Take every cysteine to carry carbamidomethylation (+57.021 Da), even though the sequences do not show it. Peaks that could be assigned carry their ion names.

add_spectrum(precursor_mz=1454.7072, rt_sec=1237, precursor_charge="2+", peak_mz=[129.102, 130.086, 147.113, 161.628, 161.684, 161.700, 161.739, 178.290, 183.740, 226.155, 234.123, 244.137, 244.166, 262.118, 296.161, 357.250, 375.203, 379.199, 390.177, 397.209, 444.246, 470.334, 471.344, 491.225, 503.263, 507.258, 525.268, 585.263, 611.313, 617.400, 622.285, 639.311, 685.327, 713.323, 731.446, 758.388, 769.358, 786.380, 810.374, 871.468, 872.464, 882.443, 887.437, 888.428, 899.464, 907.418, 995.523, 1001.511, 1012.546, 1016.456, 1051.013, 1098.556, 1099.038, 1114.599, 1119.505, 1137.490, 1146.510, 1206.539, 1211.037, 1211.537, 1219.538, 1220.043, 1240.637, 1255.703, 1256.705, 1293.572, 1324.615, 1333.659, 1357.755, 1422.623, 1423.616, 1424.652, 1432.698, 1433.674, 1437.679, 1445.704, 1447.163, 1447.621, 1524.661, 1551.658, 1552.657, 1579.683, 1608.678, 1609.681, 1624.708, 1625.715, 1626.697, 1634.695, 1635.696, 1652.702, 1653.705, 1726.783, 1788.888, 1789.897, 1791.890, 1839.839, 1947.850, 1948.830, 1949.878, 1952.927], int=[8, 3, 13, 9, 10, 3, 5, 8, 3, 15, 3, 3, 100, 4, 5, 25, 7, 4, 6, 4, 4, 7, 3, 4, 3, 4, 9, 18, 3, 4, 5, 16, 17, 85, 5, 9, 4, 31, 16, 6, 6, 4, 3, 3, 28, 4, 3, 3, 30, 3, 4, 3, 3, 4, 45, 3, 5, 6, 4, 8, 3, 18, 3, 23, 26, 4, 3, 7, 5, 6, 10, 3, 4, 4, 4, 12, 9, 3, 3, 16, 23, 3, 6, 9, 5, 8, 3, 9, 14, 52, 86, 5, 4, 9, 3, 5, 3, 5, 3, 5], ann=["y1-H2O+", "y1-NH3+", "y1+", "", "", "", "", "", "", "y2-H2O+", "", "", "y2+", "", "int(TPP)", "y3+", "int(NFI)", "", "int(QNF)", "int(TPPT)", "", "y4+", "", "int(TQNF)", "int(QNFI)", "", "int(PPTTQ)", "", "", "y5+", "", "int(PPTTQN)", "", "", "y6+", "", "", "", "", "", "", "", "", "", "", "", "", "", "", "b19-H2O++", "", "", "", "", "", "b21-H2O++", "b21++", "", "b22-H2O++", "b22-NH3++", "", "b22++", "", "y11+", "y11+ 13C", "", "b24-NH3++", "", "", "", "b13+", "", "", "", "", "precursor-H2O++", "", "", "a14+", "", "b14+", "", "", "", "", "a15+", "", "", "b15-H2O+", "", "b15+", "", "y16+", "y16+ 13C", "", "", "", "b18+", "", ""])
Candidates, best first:
- (carb)-AEGERQPPPDSSEETPPTTQNFIIPK [0.25]
Measured neutral mass: 2907.400 Da

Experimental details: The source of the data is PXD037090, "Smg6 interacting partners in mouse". Sample: Mus musculus. Conditions of this sample: material: chromatoid body from testis; genotype: Smg6 germ-cell conditional knockout (Ngn3-Cre); extract: DDX4 immunoprecipitation (chromatoid body isolation). enzyme=trypsin. Mass spectrometer: LTQ Orbitrap Elite. Fragmentation method: HCD.